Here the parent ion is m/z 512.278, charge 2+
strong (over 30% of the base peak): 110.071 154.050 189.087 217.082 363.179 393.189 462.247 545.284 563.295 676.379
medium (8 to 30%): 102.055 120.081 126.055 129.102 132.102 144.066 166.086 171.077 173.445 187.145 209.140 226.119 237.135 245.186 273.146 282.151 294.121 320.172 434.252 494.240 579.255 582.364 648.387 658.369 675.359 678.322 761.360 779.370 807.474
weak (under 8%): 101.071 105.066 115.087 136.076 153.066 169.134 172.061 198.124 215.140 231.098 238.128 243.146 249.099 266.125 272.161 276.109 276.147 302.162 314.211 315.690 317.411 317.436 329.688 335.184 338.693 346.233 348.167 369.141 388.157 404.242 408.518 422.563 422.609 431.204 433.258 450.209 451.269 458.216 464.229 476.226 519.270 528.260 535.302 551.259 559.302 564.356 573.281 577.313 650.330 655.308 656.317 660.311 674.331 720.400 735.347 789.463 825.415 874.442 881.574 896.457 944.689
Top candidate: SEPQHVTLI (near certain)
PTMs: none
Formula: C45H74N12O15
Calculated monoisotopic mass: 1022.5397 Da
Intensity explained: 49%
Bond coverage: 6 of 8
Protein: Bridge-like lipid transfer protein family member 1 (BLTP1, Q2LD37)
Protein's organism: Homo sapiens
Order not shown by the fragments: S1-E2, P3-Q4
Labelled peaks:
ion	m/z
a2	189.087
int. PQH	363.179
int. PQHVT	563.295
int. PQHV	462.247
b2	217.082
int. PQHVTL	676.379
H immonium	110.071
y1	132.102
y7	807.474
b7-H2O	761.360
y2	245.186
b7	779.370
y5	582.364
b6	678.322
b5	579.255
E immonium	102.055
a5	551.259
b8-H2O	874.442
y7-H2O	789.463
y5-H2O	564.356
b6-H2O	660.311
int. HVTL	451.269
y7++	404.242
a6	650.330
Q immonium	101.071
y3	346.233

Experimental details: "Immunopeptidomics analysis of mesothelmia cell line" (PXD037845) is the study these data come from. The sample under study is from Homo sapiens. No protease was added before measurement. Mass spectrometer: Orbitrap Fusion.